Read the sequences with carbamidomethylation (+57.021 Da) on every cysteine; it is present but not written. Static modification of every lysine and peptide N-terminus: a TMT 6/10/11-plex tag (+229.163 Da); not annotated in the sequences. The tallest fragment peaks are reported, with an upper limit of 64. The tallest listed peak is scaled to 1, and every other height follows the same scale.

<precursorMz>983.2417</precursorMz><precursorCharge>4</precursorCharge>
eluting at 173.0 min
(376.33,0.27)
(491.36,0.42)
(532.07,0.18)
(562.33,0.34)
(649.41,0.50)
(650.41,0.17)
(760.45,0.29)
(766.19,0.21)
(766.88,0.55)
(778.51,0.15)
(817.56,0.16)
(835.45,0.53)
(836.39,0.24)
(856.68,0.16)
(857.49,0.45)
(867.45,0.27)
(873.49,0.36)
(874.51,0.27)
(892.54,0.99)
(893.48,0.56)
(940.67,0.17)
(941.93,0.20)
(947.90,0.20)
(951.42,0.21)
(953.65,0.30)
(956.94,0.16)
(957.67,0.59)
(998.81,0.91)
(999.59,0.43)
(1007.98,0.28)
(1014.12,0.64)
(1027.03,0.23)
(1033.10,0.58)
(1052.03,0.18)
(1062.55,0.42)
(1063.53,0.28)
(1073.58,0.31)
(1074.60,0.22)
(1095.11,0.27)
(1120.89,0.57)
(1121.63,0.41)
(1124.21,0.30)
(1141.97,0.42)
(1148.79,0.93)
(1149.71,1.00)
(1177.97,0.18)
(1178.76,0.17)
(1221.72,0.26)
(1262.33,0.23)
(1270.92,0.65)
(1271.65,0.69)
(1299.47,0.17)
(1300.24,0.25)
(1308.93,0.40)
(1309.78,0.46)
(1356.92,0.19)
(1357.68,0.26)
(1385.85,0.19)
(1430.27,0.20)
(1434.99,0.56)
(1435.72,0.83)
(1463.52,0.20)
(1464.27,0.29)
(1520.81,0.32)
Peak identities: 376.33 is y1, 491.36 is y2, 532.07 is y9++, 562.33 is y3, 649.41 is y4, 650.41 is y4 iso1, 760.45 is b5, 778.51 is y5, 817.56 is y16++, 835.45 is y6, 836.39 is y6 iso1, 873.49 is b6, 892.54 is y7, 893.48 is y7 iso1, 998.81 is b17++, 1062.55 is y9, 1063.53 is y9 iso1, 1073.58 is b8, 1074.60 is b8 iso1, 1120.89 is b19++, 1177.97 is b21++, 1270.92 is b23++, 1299.47 is b24++, 1356.92 is b25++, 1434.99 is b27++, 1463.52 is b28++
Rank 1: AECGLLLSPVSGDVHACPFGGSVGDGVGIGGESADK, 0.99
Molecular formula: C162[13C]8H271N43[15N]2O57S2
Calculated mass: 3928.9341 Da
Error: +0.9 ppm
Bond coverage: 19 of 35
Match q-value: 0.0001
From protein: Microprocessor complex subunit DGCR8 (DGCR8, Q8WYQ5)
Protein's organism: Homo sapiens
Precursor neutral mass: 3928.938 Da

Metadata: Species of origin: Homo sapiens. Sample conditions: run type: fraction series; strain: Jurkat; material: cells; health: T-cell acute lymphoblastic leukemia cell line; time: 4 hours; tmt channels: vehicle (DMSO) x3, ALV1 1 µM, ALV2 1 µM; fraction: 6. The digest was prepared with trypsin. Instrument: Orbitrap Fusion Lumos; fragmentation: CID. Fragment tolerance: 0.5 m/z.